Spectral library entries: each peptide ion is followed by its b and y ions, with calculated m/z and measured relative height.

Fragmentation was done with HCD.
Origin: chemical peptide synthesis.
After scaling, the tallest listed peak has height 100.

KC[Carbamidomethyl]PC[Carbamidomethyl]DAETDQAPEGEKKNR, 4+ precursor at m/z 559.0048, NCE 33
175.119	4	y1
273.180	2	y4(2+)
273.612	2	b4(2+)
289.133	19	b2
289.162	3	y2
319.842	5	y8(3+)
331.125	13	b5(2+)
366.212	10	y6(2+)
366.644	8	b6(2+)
417.257	5	y3
430.733	5	y7(2+)
431.165	5	b7(2+)
458.232	5	y12(3+)
479.259	100	y8(2+)
481.689	5	b8(2+)
514.778	60	y9(2+)
539.202	3	b9(2+)
545.352	6	y4
546.216	7	b4
578.807	34	y10(2+)
636.321	47	y11(2+)
638.750	1	b11(2+)
648.962	3	y17(3+)
661.243	36	b5
674.394	2	y5
686.844	61	y12(2+)
731.416	11	y6
732.280	20	b6
751.366	17	y13(2+)
786.884	2	y14(2+)
860.458	4	y7
861.323	15	b7
957.511	29	y8
962.371	2	b8
1028.548	5	y9
1077.398	1	b9

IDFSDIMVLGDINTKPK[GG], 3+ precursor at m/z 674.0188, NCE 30
229.118	40	b2
261.156	8	y1
358.208	100	y2
376.187	5	b3
407.743	4	y6(2+)
463.219	8	b4
486.303	20	y3
493.767	2	y8(2+)
578.246	28	b5
587.351	28	y4
599.843	4	y10(2+)
665.363	8	y11(2+)
691.330	22	b6
701.394	74	y5
814.478	21	y6
822.370	30	b7
896.469	3	y15(2+)
921.439	29	b8
929.505	19	y7
953.983	3	y16(2+)
986.527	74	y8
1099.611	35	y9
1198.679	11	y10
1206.571	5	b11
1329.719	5	y11

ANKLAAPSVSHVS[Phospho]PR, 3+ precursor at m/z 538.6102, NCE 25
175.119	3	y1
186.087	8	b2
272.172	100	y2
314.182	16	b3
338.152	6	y5(2+)
377.216	2	b8(2+)
381.668	12	y6(2+)
427.266	38	b4
439.170	8	y3
498.303	12	b5
523.245	78	y9(2+)
558.763	38	y10(2+)
569.341	15	b6
588.330	5	b12(2+)
594.282	94	y11(2+)
650.824	77	y12(2+)
666.393	9	b7
671.829	17	b13(2+)
675.297	10	y5
714.872	26	y13(2+)
753.425	6	b8
762.329	22	y6
852.494	3	b9
861.398	3	y7
939.526	4	b10
948.430	4	y8
1045.483	9	y9

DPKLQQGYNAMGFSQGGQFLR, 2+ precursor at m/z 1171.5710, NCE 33
175.119	9	y1
213.087	8	b2
288.203	3	y2
341.182	19	b3
435.271	6	y3
454.266	24	b4
582.325	10	b5
620.352	6	y5
677.373	20	y6
710.383	4	b6
805.432	7	y7
892.464	23	y8
930.468	3	b8
1039.532	9	y9
1065.531	18	y19(2+)
1096.553	41	y10
1114.057	100	y20(2+)
1227.594	24	y11
1298.631	16	y12
1412.674	15	y13
1575.737	7	y14
1632.759	16	y15
1888.876	3	y17